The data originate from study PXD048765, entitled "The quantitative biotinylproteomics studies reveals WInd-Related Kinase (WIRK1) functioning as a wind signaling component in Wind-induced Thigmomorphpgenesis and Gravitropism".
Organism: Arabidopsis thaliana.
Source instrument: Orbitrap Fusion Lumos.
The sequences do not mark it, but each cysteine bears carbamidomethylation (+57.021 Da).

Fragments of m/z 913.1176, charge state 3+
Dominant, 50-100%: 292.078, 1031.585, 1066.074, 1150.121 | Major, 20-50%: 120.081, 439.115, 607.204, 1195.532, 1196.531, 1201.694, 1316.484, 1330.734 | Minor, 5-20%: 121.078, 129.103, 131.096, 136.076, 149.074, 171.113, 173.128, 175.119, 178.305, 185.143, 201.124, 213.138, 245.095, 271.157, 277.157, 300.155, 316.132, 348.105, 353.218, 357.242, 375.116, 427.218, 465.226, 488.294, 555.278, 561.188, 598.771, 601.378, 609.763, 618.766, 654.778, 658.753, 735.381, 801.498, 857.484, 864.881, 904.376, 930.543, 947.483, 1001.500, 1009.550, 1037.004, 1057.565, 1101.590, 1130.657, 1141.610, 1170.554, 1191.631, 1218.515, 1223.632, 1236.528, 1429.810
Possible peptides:
1. MCM(ox)PAPTVEQFVEAVTETVLANKR (prob. 95%)
Modified residues: oxidation on M3 | Monoisotopic mass: 2736.3285 Da | Precursor mass error: +0.9 ppm | Share of listed intensity explained: 63% | Backbone bonds with an ion: 15 of 23 | From protein: Branched-chain-amino-acid aminotransferase 3, chloroplastic (BCAT3, Q9M401) | Position in protein: 165-188 | Organism: Arabidopsis thaliana | Observed mass: 2736.331 Da
Identified fragments: 120.081 (imm(F)) | 171.113 (int AV) | 173.128 (int TV-CO) | 175.119 (y1) | 201.124 (int TV) | 245.095 (int M(ox)P) | 292.078 (b2) | 300.155 (int VEA) | 316.132 (int M(ox)PA) | 375.116 (b3-CH4SO) | 427.218 (int PTVE) | 439.115 (b3) | 488.294 (y4) | 555.278 (int PTVEQ) | 601.378 (y5) | 607.204 (b5) | 801.498 (y7) | 904.376 (b8) | 930.543 (y8) | 1031.585 (y9) | 1057.565 (y19-NH3(2+)) | 1066.074 (y19(2+)) | 1101.590 (y20(2+)) | 1130.657 (y10) | 1141.610 (y21-NH3(2+)) | 1150.121 (y21(2+)) | 1191.631 (y22-CH4SO(2+)) | 1201.694 (y11) | 1223.632 (y22(2+)) | 1330.734 (y12) | 1429.810 (y13)